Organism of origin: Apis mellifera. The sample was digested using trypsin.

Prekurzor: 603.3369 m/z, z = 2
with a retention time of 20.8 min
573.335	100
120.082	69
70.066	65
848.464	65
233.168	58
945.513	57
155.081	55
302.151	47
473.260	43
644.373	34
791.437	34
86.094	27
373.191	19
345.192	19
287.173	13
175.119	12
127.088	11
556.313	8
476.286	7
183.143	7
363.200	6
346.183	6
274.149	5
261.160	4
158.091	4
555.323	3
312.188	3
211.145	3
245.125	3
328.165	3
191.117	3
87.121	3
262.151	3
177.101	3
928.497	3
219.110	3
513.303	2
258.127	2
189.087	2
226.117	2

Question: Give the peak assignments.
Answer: 573.335 (y5); 120.082 (imm(F)); 70.066 (imm(P)); 848.464 (y8); 233.168 (a2); 945.513 (y9); 155.081 (internal-PG); 302.151 (internal-PGF); 473.260 (y9 2+); 644.373 (y6); 791.437 (y7); 86.094 (imm(L/I)); 373.191 (internal-PGFA); 345.192 (y3-H2O); 287.173 (y5 2+); 175.119 (y1); 127.088 (internal-PG-CO); 556.313 (y5-NH3); 476.286 (y4); 363.200 (y3); 261.160 (b2); 158.091 (y1-NH3); 555.323 (y5-H2O); 312.188 (internal-PLT); 211.145 (internal-IP); 245.125 (y2-NH3); 191.117 (internal-FA-CO); 262.151 (y2); 928.497 (y9-NH3); 219.110 (internal-FA); 189.087 (internal-TS)

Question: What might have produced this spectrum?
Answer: FIPGFAPLTSR
How sure: almost certain, 99%

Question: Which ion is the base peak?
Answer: The ion observed at m/z 573.335 is y5. It represents the last 5 residues (PLTSR), charge 1+.

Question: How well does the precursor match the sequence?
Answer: By calculation the m/z is 603.3375, which means an error of -1.0 ppm.